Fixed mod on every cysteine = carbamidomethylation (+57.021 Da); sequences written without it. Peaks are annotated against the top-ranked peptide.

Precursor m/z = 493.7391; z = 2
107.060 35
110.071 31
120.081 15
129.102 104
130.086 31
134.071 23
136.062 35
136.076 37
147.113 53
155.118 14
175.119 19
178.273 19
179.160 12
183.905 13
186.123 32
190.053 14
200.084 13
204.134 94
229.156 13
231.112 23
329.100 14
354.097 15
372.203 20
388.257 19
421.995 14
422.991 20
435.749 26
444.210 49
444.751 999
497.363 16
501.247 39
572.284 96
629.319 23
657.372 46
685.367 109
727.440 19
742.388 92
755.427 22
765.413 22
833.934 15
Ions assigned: none
Putative peptide: unknown

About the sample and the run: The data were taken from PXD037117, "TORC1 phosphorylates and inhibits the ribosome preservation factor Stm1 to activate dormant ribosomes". The study's record names Saccharomyces cerevisiae and Homo sapiens. Conditions of this sample: extract: phosphopeptides (Fe(III)-IMAC enrichment). Instrument: Orbitrap Fusion Lumos.